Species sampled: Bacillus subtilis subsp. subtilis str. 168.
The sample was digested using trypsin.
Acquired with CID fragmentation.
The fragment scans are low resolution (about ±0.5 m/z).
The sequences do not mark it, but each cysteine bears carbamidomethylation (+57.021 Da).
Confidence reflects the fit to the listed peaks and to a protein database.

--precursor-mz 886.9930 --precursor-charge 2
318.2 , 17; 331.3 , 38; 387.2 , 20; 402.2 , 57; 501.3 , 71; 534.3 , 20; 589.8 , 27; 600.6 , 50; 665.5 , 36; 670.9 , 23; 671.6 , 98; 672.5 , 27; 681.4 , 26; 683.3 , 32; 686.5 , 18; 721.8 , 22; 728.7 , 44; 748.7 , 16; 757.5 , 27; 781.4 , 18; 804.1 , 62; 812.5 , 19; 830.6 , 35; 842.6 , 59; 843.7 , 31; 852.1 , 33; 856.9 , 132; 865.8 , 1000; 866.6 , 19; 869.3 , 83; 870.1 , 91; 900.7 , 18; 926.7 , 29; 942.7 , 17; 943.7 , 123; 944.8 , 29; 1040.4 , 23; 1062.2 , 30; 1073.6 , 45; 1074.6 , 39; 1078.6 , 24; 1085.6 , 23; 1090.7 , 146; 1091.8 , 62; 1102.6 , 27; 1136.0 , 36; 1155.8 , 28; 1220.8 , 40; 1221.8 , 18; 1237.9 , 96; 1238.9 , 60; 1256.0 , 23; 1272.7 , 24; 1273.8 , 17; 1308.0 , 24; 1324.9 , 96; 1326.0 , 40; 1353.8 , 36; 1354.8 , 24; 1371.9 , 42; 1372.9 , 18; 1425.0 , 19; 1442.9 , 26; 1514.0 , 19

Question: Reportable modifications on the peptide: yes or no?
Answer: Yes. The peptide carries the following: carbamylation on K9.

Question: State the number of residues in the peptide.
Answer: A total of 16 residues.

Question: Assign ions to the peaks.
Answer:
mz,ion
331.3,y3
402.2,y4
501.3,y5
600.6,y6
665.5,b6-H2O
671.6,y7
672.5,y7 isotope
683.3,b6
728.7,y13^2+
812.5,b7-H2O
842.6,y8
843.7,y8 isotope
926.7,y9-NH3
943.7,y9
944.8,y9 isotope
1085.6,b9-NH3
1090.7,y10
1091.8,y10 isotope
1102.6,b9
1155.8,b10-H2O
1220.8,y11-NH3
1221.8,y11-NH3 isotope
1237.9,y11
1238.9,y11 isotope
1272.7,b11
1273.8,b11 isotope
1308.0,y12-NH3
1324.9,y12
1326.0,y12 isotope
1353.8,b12-H2O
1371.9,b12
1372.9,b12 isotope
1442.9,b13
1514.0,b14

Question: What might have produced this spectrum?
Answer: LGFMSFFTK(+43.01)AVVAALK
Conf.: 90%

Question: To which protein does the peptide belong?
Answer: Dihydrolipoyllysine-residue succinyltransferase component of 2-oxoglutarate dehydrogenase complex (odhB, P16263), residues 243 to 258.

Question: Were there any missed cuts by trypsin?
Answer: The peptide contains none.

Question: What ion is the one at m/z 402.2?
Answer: m/z 402.2 = y4; the last 4 residues (AALK), charge 1+.

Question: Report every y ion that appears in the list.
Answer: y3, y4, y5, y6, y7, y8, y9, y10, y11, y12 and y13.